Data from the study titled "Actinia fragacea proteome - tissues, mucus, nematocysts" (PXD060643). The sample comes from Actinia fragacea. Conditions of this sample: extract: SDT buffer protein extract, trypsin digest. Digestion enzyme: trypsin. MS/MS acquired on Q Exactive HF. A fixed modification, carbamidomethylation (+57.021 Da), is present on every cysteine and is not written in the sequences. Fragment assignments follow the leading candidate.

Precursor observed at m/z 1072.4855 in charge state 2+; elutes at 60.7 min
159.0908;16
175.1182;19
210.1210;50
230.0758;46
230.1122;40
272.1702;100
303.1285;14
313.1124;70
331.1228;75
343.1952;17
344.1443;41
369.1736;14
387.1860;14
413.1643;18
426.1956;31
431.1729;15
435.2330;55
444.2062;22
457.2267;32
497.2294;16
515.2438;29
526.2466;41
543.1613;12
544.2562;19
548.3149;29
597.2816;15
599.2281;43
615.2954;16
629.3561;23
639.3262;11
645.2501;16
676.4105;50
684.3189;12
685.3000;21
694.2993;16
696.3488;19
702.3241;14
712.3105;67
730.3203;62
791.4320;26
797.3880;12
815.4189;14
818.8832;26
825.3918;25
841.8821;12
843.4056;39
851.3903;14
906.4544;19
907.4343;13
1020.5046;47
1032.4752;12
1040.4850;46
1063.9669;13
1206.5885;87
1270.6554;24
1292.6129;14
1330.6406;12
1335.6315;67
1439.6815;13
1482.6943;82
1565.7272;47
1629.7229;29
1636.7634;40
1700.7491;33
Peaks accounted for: 175.1182 (y1); 272.1702 (y2); 435.2330 (y3); 548.3149 (y4); 676.4105 (y5); 791.4320 (y6); 906.4544 (y7); 1020.5046 (y8); 1206.5885 (y9); 1335.6315 (y10); 1482.6943 (y11); 1629.7229 (y12); 1700.7491 (y13); 907.4343 (y14²⁺); 230.0758 (b2); 331.1228 (b3); 444.2062 (b4); 515.2438 (b5); 1565.7272 (y12-CH4SO); 1636.7634 (y13-CH4SO); 841.8821 (y13-H2O²⁺); 313.1124 (b3-H2O); 426.1956 (b4-H2O); 497.2294 (b5-H2O); 645.2501 (b6-NH3); 303.1285 (a3); 1040.4850 (precursor-CH4SO²⁺); 1063.9669 (precursor-NH3²⁺); 159.0908 (immonium W)
Match: DNTLAM[Oxidation]FEWNDDKLYPR, probability 0.90
PTMs: oxidation on M6
Monoisotopic mass: 2142.9681 Da
Precursor error: -5.4 ppm
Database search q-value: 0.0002
Source protein: Acidic mammalian chitinase-like (LOC116307680, A0A6P8J1N3)
Protein positions: 61-77
Precursor neutral mass: 2142.956 Da
Peptide ends: one end was not made by the enzyme